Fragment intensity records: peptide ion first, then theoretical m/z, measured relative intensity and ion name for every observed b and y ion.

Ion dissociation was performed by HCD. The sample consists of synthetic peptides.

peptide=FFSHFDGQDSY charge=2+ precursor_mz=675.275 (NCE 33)
182.081[1.00] <y1>
269.113[0.52] <y2>
295.144[0.10] <b2>
384.140[0.03] <y3>
391.169[0.01] <b6^2>
419.680[0.01] <b7^2>
483.709[0.04] <b8^2>
519.235[0.26] <b4>
541.222[0.06] <b9^2>
666.303[0.19] <b5>
781.330[0.27] <b6>
838.352[0.14] <b7>
966.410[0.19] <b8>
1055.406[0.05] <y9>
1081.437[0.32] <b9>
1168.469[0.08] <b10>

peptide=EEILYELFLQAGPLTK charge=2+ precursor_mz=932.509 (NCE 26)
147.113[0.14] <y1>
248.160[0.34] <y2>
259.092[0.86] <b2>
372.177[1.00] <b3>
458.297[0.80] <y4>
485.261[0.34] <b4>
515.319[0.68] <y5>
586.356[0.51] <y6>
648.324[0.19] <b5>
714.414[0.58] <y7>
777.367[0.29] <b6>
827.499[0.62] <y8>
890.451[0.21] <b7>
974.567[0.71] <y9>
1037.519[0.14] <b8>
1087.651[0.47] <y10>
1150.603[0.09] <b9>
1216.694[0.40] <y11>
1349.699[0.04] <b11>
1379.757[0.25] <y12>
1492.841[0.05] <y13>

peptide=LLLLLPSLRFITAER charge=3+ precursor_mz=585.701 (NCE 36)
175.119[0.34] <y1>
227.175[0.64] <b2>
340.259[0.15] <b3>
595.338[0.59] <y10^2>
651.880[0.35] <y11^2>
708.422[0.57] <y12^2>
764.964[1.00] <y13^2>
821.506[0.17] <y14^2>

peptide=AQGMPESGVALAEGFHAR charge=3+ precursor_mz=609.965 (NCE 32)
175.119[0.09] <y1>
200.103[0.42] <b2>
246.156[0.07] <y2>
257.124[0.95] <b3>
294.156[0.02] <y5^2>
383.215[0.13] <y3>
388.165[0.07] <b4>
394.196[0.03] <y7^2>
450.738[0.02] <y8^2>
530.283[0.05] <y4>
587.305[0.33] <y5>
607.817[0.08] <y12^2>
672.339[0.07] <y13^2>
716.347[0.36] <y6>
720.865[1.00] <y14^2>
758.314[0.02] <b8>
786.385[0.06] <y15^2>
787.385[0.62] <y7>
814.896[0.06] <y16^2>
900.469[0.34] <y8>
928.419[0.05] <b10>
971.506[0.60] <y9>
1070.574[0.08] <y10>
1127.596[0.15] <y11>
1214.628[0.23] <y12>
1343.670[0.06] <y13>
1440.723[0.02] <y14>